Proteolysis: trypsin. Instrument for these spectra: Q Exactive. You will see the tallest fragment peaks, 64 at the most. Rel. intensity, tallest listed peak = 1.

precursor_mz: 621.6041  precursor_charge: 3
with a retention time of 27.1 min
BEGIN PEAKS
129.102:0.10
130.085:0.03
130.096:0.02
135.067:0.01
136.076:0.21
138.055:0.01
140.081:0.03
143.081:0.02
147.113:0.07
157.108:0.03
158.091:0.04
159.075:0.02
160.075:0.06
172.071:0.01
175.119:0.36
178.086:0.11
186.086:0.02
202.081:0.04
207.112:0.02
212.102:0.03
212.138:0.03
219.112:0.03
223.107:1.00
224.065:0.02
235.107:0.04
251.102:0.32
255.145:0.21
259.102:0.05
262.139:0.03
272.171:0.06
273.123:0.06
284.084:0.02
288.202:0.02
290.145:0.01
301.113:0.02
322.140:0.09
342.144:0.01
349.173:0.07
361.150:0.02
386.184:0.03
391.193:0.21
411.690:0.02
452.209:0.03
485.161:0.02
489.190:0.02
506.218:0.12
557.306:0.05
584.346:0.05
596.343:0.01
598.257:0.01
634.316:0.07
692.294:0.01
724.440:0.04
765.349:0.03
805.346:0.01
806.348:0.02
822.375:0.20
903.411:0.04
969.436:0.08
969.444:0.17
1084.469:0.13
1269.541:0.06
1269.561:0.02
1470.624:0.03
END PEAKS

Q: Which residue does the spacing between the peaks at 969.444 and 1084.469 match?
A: That is a gap of 115.025, so it matches aspartate (D) (residue mass 115.027).

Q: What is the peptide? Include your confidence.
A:
#1 SYAASNGQDFGMKDTDR (prob. 0.99)

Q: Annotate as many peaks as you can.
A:
136.076,immonium Y
143.081,int. AA
157.108,y1-H2O
158.091,y1-NH3
159.075,int. AS
172.071,int. NG
175.119,y1
186.086,int. GQ
202.081,int. SN
207.112,int. YA-CO
223.107,a2
235.107,int. YA
251.102,b2
259.102,int. SNG
290.145,y2
301.113,int. GQD
322.140,b3
391.193,y3
411.690,y7++
489.190,y4-NH3
506.218,y4
598.257,y10-NH3++
634.316,y5
692.294,y12++
765.349,y6
805.346,y7-NH3
822.375,y7
969.444,y8
1084.469,y9
1269.561,y11
1470.624,y13